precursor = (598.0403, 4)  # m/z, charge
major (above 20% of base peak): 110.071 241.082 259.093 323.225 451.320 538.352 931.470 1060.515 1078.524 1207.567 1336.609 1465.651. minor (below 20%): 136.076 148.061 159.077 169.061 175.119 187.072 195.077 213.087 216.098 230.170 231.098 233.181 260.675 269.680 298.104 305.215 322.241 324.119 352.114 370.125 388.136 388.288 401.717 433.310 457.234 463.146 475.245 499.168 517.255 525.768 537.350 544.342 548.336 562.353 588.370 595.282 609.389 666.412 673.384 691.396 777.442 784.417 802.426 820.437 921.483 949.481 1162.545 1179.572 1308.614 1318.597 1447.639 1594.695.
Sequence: (+304.21)-KEEEEEEEEEEGASK(+304.21)
P(correct): 0.85
Close rivals: K(+304.21)EEEEEEEEEEGASK(+304.21) [0.15]
The doubt is over which residue is modified.
PTMs: a TMTpro tag on the N-terminus and a TMTpro tag on K15
Mass error: +0.3 ppm
Share of listed intensity explained: 75%
Cleavages seen: 14 of 14
Species: Rattus norvegicus
Fragment matches (best match): y2 = 538.35, y1 = 451.32, int EE-H2O = 241.08, int EE = 259.09, b7 = 1207.57, b6 = 1078.52, b8 = 1336.61, b5-H2O = 931.47, b9 = 1465.65, b6-H2O = 1060.52, int EEE-H2O = 370.13, cleaved tag = 305.22, b4-H2O = 802.43, b5 = 949.48, b8-H2O = 1318.60, y4 = 666.41, b3 = 691.40, b7-H2O++ = 595.28, b4 = 820.44, b10 = 1594.70, int EE-CO = 231.10, b2-H2O = 544.34, b3-H2O = 673.38, y2++ = 269.68, y3 = 609.39, int EEE = 388.14, a7 = 1179.57, b5++ = 475.25, b9-H2O = 1447.64, int EG = 187.07, a5 = 921.48, a8 = 1308.61, y2-H2O++ = 260.68, int AS = 159.08, b1 = 433.31, b4-H2O++ = 401.72, y5-H2O = 777.44, int GAS = 216.10, b2 = 562.35, int EG-H2O = 169.06

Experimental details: Sample species: Rattus norvegicus. Sample conditions: material: hippocampus; time: young adult (8 weeks old at start); tmt mix: ethanol gavage and water gavage rats; fraction: 11. enzyme=trypsin. The instrument in this experiment was Q Exactive HF.